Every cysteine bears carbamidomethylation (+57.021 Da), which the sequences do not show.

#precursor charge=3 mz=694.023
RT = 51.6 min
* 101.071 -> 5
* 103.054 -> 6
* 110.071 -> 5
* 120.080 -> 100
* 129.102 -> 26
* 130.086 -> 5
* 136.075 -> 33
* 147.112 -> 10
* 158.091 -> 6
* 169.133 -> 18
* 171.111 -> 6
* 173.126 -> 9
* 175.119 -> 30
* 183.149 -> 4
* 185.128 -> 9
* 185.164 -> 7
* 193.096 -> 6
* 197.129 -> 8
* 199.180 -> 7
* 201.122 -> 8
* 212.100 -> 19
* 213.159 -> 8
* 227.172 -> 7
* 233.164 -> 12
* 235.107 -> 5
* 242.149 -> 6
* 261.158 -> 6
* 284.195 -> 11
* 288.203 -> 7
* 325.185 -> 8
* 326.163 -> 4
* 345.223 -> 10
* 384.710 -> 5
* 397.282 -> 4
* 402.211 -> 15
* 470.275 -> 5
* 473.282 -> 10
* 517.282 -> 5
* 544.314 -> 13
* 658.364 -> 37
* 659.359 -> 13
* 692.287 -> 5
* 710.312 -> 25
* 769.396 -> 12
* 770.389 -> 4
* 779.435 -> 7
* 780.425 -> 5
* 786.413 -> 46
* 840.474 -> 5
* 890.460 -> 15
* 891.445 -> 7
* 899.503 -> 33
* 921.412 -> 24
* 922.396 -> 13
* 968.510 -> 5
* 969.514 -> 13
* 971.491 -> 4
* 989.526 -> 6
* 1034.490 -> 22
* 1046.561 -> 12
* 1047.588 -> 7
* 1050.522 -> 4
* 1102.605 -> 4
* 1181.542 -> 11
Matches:
1. KFDDGFPNLFIQNAQGIR 99%
Mods: none; Theoretical neutral mass: 2079.0538 Da; Explained intensity: 57%; Backbone bonds with an ion: 11 of 17; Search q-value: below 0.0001; Precursor neutral mass: 2079.047 Da; Residues whose order the peaks leave open: K1-F6, P7-N8
Fragment ions: 175.12 is y1, 288.20 is y2, 345.22 is y3, 473.28 is y4, 544.31 is y5, 658.36 is y6, 786.41 is y7, 899.50 is y8, 1046.56 is y9, 710.31 is b6, 921.41 is b8, 1034.49 is b9, 1181.54 is b10, 158.09 is y1-17, 769.40 is y7-17, 171.11 is int. GI, 212.10 is int. PN, 233.16 is int. LF-28, 242.15 is int. IQ, 261.16 is int. LF, 325.19 is int. PNL, 101.07 is immonium Q, 120.08 is immonium F

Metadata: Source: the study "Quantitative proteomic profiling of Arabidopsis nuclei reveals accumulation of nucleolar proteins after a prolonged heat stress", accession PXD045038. In terms of species, the sample is from Arabidopsis thaliana. Sample conditions: strain: Col-0; material: seedling nuclei; time: 15-day-old seedlings; medium: MS medium with 1% sucrose; extract: nuclear protein extract. enzyme=trypsin. For these measurements the instrument was Q Exactive Plus.